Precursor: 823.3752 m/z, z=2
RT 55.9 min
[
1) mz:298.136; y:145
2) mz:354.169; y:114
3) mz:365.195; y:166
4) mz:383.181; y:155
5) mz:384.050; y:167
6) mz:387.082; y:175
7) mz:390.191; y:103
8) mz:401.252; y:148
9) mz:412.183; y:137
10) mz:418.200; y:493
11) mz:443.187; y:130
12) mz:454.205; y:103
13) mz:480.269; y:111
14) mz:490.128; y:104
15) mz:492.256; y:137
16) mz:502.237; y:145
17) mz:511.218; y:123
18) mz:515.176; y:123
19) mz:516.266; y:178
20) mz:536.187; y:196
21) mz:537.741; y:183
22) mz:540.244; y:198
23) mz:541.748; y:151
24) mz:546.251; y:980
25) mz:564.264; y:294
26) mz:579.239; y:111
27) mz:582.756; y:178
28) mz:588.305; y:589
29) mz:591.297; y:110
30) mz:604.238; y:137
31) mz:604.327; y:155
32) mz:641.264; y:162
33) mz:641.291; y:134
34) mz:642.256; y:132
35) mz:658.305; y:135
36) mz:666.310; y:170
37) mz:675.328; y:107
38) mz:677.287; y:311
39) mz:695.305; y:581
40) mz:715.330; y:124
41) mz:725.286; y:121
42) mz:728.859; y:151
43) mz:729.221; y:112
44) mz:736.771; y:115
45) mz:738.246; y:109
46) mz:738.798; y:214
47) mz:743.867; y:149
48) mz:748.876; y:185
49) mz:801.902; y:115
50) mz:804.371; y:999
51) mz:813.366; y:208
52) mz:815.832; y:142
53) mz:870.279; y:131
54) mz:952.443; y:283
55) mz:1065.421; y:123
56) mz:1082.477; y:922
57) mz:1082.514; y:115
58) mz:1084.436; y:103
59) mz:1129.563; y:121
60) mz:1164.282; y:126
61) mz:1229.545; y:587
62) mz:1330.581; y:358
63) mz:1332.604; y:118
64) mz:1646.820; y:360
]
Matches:
1) DTVTFMFESPTQDK, probability 0.99
PTMs: none
Calculated monoisotopic mass: 1644.7341 Da
Precursor error: +1.0 ppm
Intensity explained: 40%
Bond coverage: 7 of 13
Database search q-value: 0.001
Observed mass: 1644.736 Da
Order taken from the database: D1-T2, S9-K14
Assigned peaks: y6 675.328 | y7 804.371 | y9 1082.477 | y9²⁺ 541.748 | y10 1229.545 | y11 1330.581 | y12²⁺ 715.330 | b5 564.264 | b6 695.305 | y6-NH3 658.305 | b3-H2O 298.136 | b5-H2O 546.251 | b6-H2O 677.287

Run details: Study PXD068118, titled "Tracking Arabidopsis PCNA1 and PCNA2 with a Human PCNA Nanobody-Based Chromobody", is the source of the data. Origin (species): Arabidopsis thaliana. Recorded for this sample: material: flower buds; genotype: pPCNA1-PCNA1-TagRFP expressing; treatment: pull-down with RFP-Trap; extract: formaldehyde cross-linked RFP-Trap immunoprecipitate. Protein cleavage by trypsin. Note that the instrument was timsTOF Pro 2.